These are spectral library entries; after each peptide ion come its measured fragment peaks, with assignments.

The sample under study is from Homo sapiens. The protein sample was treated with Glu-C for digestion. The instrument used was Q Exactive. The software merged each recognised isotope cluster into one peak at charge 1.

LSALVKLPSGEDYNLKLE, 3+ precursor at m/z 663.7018
- 143.12 (11.6)
- 148.06 (22.0) y1
- 155.12 (9.2)
- 157.13 (10.1) int. AL-CO
- 159.08 (5.5) int. SA
- 173.13 (45.4) a2
- 183.11 (43.2) b2-H2O
- 185.13 (13.7) int. AL
- 185.17 (5.6)
- 197.16 (9.2)
- 201.12 (29.8) b2
- 228.17 (20.4) int. VK
- 242.19 (16.1) int. KL
- 251.10 (6.8)
- 254.15 (50.2) b3-H2O
- 261.14 (13.2) y2
- 270.18 (12.1)
- 272.16 (47.9) b3
- 278.11 (8.1) int. YN
- 284.20 (8.1) int. ALV
- 341.25 (13.4) int. LVK
- 353.22 (5.4)
- 357.25 (8.8) a4
- 371.16 (6.9) int. PSGE
- 371.23 (21.9) y3-H2O
- 385.24 (10.1) b4
- 389.24 (31.6) y3
- 393.14 (7.6) int. DYN
- 412.29 (5.3) int. ALVK
- 454.34 (11.9) int. LVKL
- 469.31 (5.3) int. NLKL
- 486.18 (10.4) int. PSGED
- 502.32 (12.6) y4
- 507.36 (7.5)
- 525.38 (23.0)
- 594.40 (6.7) b6-H2O
- 612.41 (21.7) b6
- 616.37 (19.5) y5
- 725.49 (14.7) b7
- 727.36 (5.5)
- 763.29 (6.2)
- 779.43 (13.7) y6
- 876.37 (15.2)
- 894.46 (11.1) y7
- 894.99 (5.5) y16++
- 987.44 (5.0)
- 1004.47 (19.3)
- 1010.55 (5.5)
- 1080.52 (6.0) y9
- 1099.54 (15.0)
- 1117.55 (28.6)
- 1167.55 (5.1) y10
- 1246.58 (15.1) y11-H2O
- 1264.60 (100.0) y11
- 1326.67 (5.1)
- 1372.68 (7.7)
- 1377.69 (18.1) y12
- 1505.78 (14.9) y13
- 1519.75 (13.7)
- 1634.78 (32.2)
- 1778.00 (11.3)
- 1876.08 (8.9)
- 1962.16 (29.4)
- 1990.17 (19.6)
Probability: 99%

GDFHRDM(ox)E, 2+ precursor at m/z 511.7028
- 72.08 (24.6)
- 74.06 (4.5)
- 84.04 (17.5) Imm-E-H2O
- 84.08 (56.5)
- 85.10 (3.9)
- 86.10 (23.4)
- 101.07 (8.6)
- 101.11 (3.4)
- 102.06 (23.9) Imm-E
- 107.97 (13.9)
- 110.07 (41.0) Imm-H
- 112.09 (3.3) Imm-R-NH3
- 120.08 (100.0) Imm-F
- 127.05 (18.3)
- 129.10 (76.9)
- 130.05 (10.2) y1-H2O
- 136.08 (6.6)
- 145.06 (8.2) a2
- 148.06 (28.8) y1
- 158.96 (4.1)
- 166.06 (4.2)
- 171.15 (5.3)
- 173.06 (10.8) b2
- 195.09 (4.9)
- 196.12 (4.1)
- 201.10 (12.7)
- 208.90 (3.3)
- 231.10 (8.3) y2-CH4SO
- 244.13 (4.8)
- 245.11 (4.2)
- 278.63 (4.3)
- 285.13 (5.4)
- 287.62 (3.9)
- 295.10 (3.9) y2
- 361.16 (4.4)
- 384.67 (5.2)
- 429.19 (7.4)
- 456.70 (3.6)
- 502.22 (19.9) y4-CH4SO
- 566.22 (21.6) y4
- 639.28 (76.2) y5-CH4SO
- 685.27 (3.5) y5-H2O
- 700.32 (11.1) a6
- 703.28 (73.1) y5
- 728.31 (32.0) b6
- 783.35 (7.2)
- 786.35 (63.3) y6-CH4SO
- 811.35 (15.3) b7-CH4SO
- 829.36 (10.2)
- 850.35 (49.3) y6
- 857.58 (4.4)
- 872.36 (6.5)
- 875.35 (9.6) b7
- 879.37 (7.2)
- 893.36 (9.6)
- 901.38 (9.5) y7-CH4SO
- 940.39 (15.2)
- 958.40 (73.1)
- 1004.39 (8.3)
- 1021.50 (5.6)
- 1022.40 (28.1) prec
- 1022.58 (5.8)
- 1252.71 (3.8)
- 1270.72 (4.3)
Probability: 99%

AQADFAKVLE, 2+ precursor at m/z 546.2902
- 84.04 (5.9) Imm-E-H2O
- 84.08 (13.4) Imm-K-NH3
- 86.10 (33.2) Imm-L/I
- 89.07 (82.5)
- 101.07 (2.9) Imm-Q
- 102.06 (3.5) Imm-E
- 120.08 (16.8) Imm-F
- 129.10 (44.9)
- 130.05 (7.1) y1-H2O
- 148.06 (29.3) y1
- 155.08 (7.1)
- 166.05 (16.8)
- 172.11 (9.4) a2
- 183.08 (64.5) b2-NH3
- 183.15 (2.2)
- 185.16 (3.6) int. VL-CO
- 200.10 (100.0) b2
- 200.14 (20.9) int. AK
- 208.74 (5.1)
- 213.16 (6.0) int. VL
- 219.11 (2.7) int. FA
- 235.11 (2.3) int. DF-CO
- 250.12 (1.7)
- 254.11 (2.1) b3-NH3
- 261.14 (16.5) y2
- 263.10 (3.9) int. DF
- 271.14 (10.9) b3
- 299.21 (2.6) int. AKV
- 315.13 (1.7) int. QAD
- 334.14 (28.2) int. ADF
- 341.25 (2.2) int. KVL
- 347.21 (5.8) int. FAK
- 359.17 (1.7)
- 377.18 (4.1)
- 386.16 (3.0) b4
- 405.18 (21.8) int. ADFA
- 412.29 (3.5) int. AKVL
- 417.18 (2.2)
- 428.27 (1.7)
- 445.17 (3.3)
- 446.28 (11.0) int. FAKV
- 462.23 (2.9) int. DFAK
- 488.31 (11.4) y4
- 516.21 (5.3) b5-NH3
- 533.27 (8.0)
- 543.29 (2.9)
- 559.35 (9.2) y5
- 561.30 (10.5)
- 604.27 (2.2) b6
- 604.35 (3.8)
- 614.33 (10.8)
- 632.34 (33.9)
- 674.39 (4.2)
- 678.87 (1.6)
- 706.41 (4.3) y6
- 717.43 (1.9)
- 743.37 (4.6)
- 745.42 (15.3)
- 813.42 (4.4) b8-H2O
- 821.44 (5.4) y7
- 831.43 (8.1) b8
- 892.47 (10.1) y8
- 1002.52 (8.2) y9-H2O
- 1003.51 (2.4) y9-NH3
Probability: 99%

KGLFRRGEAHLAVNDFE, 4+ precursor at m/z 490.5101
- 143.12 (2.5) int. GL-CO
- 148.06 (31.0) y1
- 171.11 (2.1) int. GL
- 214.12 (1.9) int. VN
- 230.08 (3.7) int. ND
- 235.11 (1.5)
- 295.13 (2.0) y2
- 329.15 (3.5) int. VND
- 400.18 (1.1) int. AVND
- 416.90 (1.2)
- 554.31 (1.6)
- 554.82 (2.9)
- 632.87 (1.1)
- 726.93 (1.1)
- 944.54 (1.9) b8
- 1015.58 (1.5) b9
- 1107.61 (2.8)
- 1124.64 (21.7) a10
- 1135.61 (20.4) b10-NH3
- 1152.64 (100.0) b10
- 1220.71 (3.3)
- 1237.73 (36.0) a11
- 1248.70 (6.6) b11-NH3
- 1265.72 (51.9) b11
- 1291.74 (2.9)
- 1308.77 (23.7) a12
- 1319.73 (14.2) b12-NH3
- 1336.76 (99.4) b12
- 1407.83 (16.2) a13
- 1418.80 (1.7) b13-NH3
- 1435.83 (19.9) b13
- 1532.85 (3.7) b14-NH3
- 1536.80 (2.5)
- 1549.87 (22.3) b14
- 1592.91 (5.3)
- 1620.90 (1.4)
- 1647.87 (22.5) b15-NH3
- 1664.90 (85.9) b15
- 1845.00 (1.8)
Probability: 99%

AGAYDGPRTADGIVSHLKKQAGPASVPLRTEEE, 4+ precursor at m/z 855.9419
- 333.18 (5.7)
- 774.43 (34.3)
- 828.47 (6.0)
- 871.48 (5.2)
- 873.43 (98.9) y7
- 942.55 (11.2)
- 970.55 (24.8)
- 972.50 (7.5) y8
- 1041.62 (5.9)
- 1059.53 (18.6) y9
- 1069.62 (9.7)
- 1075.47 (9.0) b11
- 1130.57 (6.0) y10
- 1132.49 (8.3) b12
- 1134.61 (7.9)
- 1197.67 (4.0)
- 1217.59 (7.0) a13
- 1227.62 (9.8) y11
- 1245.59 (11.2) b13
- 1262.71 (4.4)
- 1284.64 (4.9) y12
- 1344.65 (5.0) b14
- 1431.68 (4.1) b15
- 1434.76 (7.2) y27-H2O++
- 1568.74 (4.9) b16
- 1663.82 (12.7) b17-H2O
- 1682.83 (4.0)
- 1739.93 (7.0) y16
- 1776.92 (9.2)
- 1853.01 (6.2) y17
- 1875.98 (5.0)
- 1990.07 (7.3) y18
- 2029.99 (8.8)
- 2066.08 (4.7) b20
- 2071.14 (4.5)
- 2077.10 (14.6) y19
- 2176.14 (4.0)
- 2194.14 (22.0) b22
- 2246.13 (4.3)
- 2248.17 (6.8)
- 2291.17 (6.8) b23
- 2334.23 (4.4) a24
- 2347.28 (4.1)
- 2362.23 (20.8) b24
- 2402.17 (7.7)
- 2420.26 (3.8)
- 2431.24 (10.7) b25-H2O
- 2449.23 (3.7)
- 2449.26 (20.7) b25
- 2501.25 (4.9)
- 2503.30 (7.4)
- 2512.29 (3.8)
- 2520.32 (14.3) a26
- 2530.31 (21.2) b26-H2O
- 2548.32 (60.7) b26
- 2943.56 (17.1) y28
- 3016.45 (4.4)
- 3058.58 (3.8) y29
- 3080.47 (5.5)
- 3190.52 (7.4)
- 3273.68 (7.8) b32
- 3307.60 (7.2)
- 3402.74 (9.8)
- 3420.75 (100.0) prec
Probability: 99%